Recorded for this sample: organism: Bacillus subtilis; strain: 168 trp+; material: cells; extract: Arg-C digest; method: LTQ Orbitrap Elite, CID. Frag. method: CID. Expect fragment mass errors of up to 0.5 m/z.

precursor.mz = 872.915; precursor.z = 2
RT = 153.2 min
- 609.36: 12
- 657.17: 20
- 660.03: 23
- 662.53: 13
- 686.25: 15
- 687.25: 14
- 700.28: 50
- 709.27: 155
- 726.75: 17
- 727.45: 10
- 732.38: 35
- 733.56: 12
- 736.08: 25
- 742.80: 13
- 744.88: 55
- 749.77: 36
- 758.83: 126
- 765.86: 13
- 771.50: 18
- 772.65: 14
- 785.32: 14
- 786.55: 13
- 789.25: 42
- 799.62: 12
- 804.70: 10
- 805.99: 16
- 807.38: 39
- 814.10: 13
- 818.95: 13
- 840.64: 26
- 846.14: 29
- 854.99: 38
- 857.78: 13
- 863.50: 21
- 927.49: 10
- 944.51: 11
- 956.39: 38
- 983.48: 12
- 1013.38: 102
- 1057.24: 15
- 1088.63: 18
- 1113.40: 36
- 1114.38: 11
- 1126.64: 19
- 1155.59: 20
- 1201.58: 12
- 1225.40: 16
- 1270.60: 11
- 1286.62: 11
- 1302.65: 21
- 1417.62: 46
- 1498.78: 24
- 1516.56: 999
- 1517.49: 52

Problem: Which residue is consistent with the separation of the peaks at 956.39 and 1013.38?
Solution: The separation is 56.99, consistent with glycine (G) at residue mass 57.02.

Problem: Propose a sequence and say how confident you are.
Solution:
1. DVTGFVLGGHGDDM[Oxidation]VPL - very high, 99%

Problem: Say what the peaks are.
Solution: b14++ 709.27; b7 732.38; b7 13C 733.56; b15++ 758.83; b8 789.25; b16++ 807.38; y9 956.39; y10 1013.38; b12 1155.59; b14 1417.62; b15-H2O 1498.78; b15 1516.56; b15 13C 1517.49

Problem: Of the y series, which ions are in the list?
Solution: y9 and y10.

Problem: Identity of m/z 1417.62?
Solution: Ion b14 is the peak at m/z 1417.62: the first 14 residues (DVTGFVLGGHGDDM), charge 1+.

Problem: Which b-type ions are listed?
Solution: b7, b8, b12, b14, b15 and b16.

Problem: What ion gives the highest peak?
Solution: m/z 1516.56 is due to b15, that is, the first 15 residues (DVTGFVLGGHGDDMV), charge 1+.